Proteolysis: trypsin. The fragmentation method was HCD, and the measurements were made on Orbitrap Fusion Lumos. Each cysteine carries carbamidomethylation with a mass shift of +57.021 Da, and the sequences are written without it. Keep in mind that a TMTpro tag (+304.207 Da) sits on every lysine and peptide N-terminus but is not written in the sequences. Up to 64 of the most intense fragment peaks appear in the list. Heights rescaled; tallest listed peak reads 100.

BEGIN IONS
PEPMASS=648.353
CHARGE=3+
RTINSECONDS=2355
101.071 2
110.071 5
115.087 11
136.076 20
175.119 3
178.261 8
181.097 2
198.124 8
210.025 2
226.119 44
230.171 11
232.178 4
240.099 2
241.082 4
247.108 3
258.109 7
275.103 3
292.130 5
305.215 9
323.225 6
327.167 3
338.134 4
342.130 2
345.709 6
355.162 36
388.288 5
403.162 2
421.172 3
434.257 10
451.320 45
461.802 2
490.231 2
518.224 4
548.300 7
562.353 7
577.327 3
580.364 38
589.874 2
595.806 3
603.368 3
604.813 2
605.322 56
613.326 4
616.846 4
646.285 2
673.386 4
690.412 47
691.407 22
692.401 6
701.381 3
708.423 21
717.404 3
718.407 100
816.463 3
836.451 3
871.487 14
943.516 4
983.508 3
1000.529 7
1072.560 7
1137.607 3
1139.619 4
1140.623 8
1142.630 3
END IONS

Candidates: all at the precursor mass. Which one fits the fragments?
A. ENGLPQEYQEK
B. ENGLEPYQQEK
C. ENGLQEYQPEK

Best fit: A
Matched b and y ions stand at 12 for A, 8 for B and 7 for C.

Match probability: 0.99
Marked peaks: 451.320: y1; 580.364: y2; 708.423: y3; 871.487: y4; 1000.529: y5; 613.326: y7++; 434.257: b1; 548.300: b2; 605.322: b3; 718.407: b4; 943.516: b6; 1072.560: b7; 562.353: y2-H2O; 690.412: y3-H2O; 345.709: y3-H2O++; 983.508: y5-NH3; 604.813: y7-NH3++; 701.381: b4-NH3; 577.327: a3; 198.124: internal PQ-CO; 226.119: internal PQ; 240.099: internal QE-H2O; 258.109: internal QE; 292.130: internal YQ; 355.162: internal PQE; 403.162: internal QEY-H2O; 421.172: internal QEY; 518.224: internal PQEY; 646.285: internal PQEYQ; 101.071: imm. Q; 136.076: imm. Y; 305.215: cleaved tag